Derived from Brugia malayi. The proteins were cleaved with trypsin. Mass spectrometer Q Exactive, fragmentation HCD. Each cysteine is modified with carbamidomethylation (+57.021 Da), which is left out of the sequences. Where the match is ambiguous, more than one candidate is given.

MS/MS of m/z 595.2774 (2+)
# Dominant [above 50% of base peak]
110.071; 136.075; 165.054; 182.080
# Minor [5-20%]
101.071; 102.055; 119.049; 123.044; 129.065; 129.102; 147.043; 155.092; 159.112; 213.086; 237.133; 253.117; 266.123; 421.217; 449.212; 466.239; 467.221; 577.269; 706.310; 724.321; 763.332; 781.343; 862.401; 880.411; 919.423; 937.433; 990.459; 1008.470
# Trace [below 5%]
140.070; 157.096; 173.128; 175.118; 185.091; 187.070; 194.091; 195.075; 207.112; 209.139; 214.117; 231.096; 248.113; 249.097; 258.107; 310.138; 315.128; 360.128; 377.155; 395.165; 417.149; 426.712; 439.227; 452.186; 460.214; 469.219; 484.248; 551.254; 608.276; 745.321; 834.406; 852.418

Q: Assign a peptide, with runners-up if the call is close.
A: ETVHQEGVGAY
Estimated probability: 99%

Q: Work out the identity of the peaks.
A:
* 101.071 = Q immonium
* 102.055 = a(1)
* 110.071 = H immonium
* 129.065 = internal-GA
* 129.102 = internal-GV-CO
* 136.075 = Y immonium
* 157.096 = internal-GV
* 182.080 = y(1)
* 187.070 = internal-EG
* 209.139 = internal-VH-CO
* 213.086 = b(2)-H2O
* 214.117 = internal-GVG
* 231.096 = b(2)
* 237.133 = internal-VH
* 253.117 = y(2)
* 258.107 = internal-QE
* 266.123 = internal-HQ
* 310.138 = y(3)
* 315.128 = internal-QEG
* 377.155 = internal-HQE-H2O
* 395.165 = internal-HQE
* 439.227 = a(4)
* 449.212 = b(4)-H2O
* 452.186 = internal-HQEG
* 460.214 = b(9)-H2O^2
* 466.239 = internal-TVHQ
* 467.221 = b(4)
* 469.219 = b(9)^2
* 577.269 = b(5)-H2O
* 706.310 = b(6)-H2O
* 724.321 = b(6)
* 763.332 = b(7)-H2O
* 781.343 = b(7)
* 852.418 = a(8)
* 862.401 = b(8)-H2O
* 880.411 = b(8)
* 919.423 = b(9)-H2O
* 937.433 = b(9)
* 990.459 = b(10)-H2O
* 1008.470 = b(10)

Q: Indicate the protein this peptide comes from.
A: Endochitinase (P29030), residues 318 to 328 (shared; other genes: 7).

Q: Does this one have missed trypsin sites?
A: Zero.

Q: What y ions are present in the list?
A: y1, y2 and y3.